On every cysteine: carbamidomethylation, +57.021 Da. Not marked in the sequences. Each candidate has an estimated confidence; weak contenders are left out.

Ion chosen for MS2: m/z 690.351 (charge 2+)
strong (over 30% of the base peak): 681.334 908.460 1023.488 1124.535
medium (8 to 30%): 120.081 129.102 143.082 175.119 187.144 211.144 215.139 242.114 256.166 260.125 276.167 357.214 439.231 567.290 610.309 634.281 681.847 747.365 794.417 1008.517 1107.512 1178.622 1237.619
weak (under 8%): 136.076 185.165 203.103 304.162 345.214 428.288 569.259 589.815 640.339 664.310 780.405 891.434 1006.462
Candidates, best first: {"AALTDNLNQYTR": "firm, 99%"}
Modifications: none
Molecular formula: C58H94N18O21
Theoretical neutral mass: 1378.6841 Da
Intensity explained: 76%
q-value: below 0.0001
Order not shown by the fragments: none
Interpreted peaks:
ion	m/z
imm. Y	136.076
b2	143.082
y1	175.119
internal LT-CO	187.144
internal LT	215.139
b3	256.166
y2	276.167
b4	357.214
y3	439.231
y4	567.290
b6-NH3	569.259
y10-H2O(2+)	610.309
y5-NH3	664.310
y5	681.334
y6	794.417
y7-NH3	891.434
y7	908.460
y8-NH3	1006.462
y8	1023.488
y9-NH3	1107.512
y9	1124.535
y10	1237.619
Likely also present: TTGIVETHFTFK [z=2] - b2 203.103, b3 260.125, y6 780.405, y8 1008.517, y10 1178.622

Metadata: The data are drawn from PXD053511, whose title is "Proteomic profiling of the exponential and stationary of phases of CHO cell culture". Sample source (organism): Cricetulus griseus. Recorded for this sample: strain: CHO-K1GS (non-antibody producing); material: cell pellet; medium: CD FortiCHO with 4 mM L-glutamine; treatment: cycloheximide before harvest; dose: 100 µg/ml for 5 min; time: 96 h (exponential phase). Enzyme used for proteolysis: trypsin. Fragmentation was carried out by HCD, with Orbitrap Eclipse as the instrument.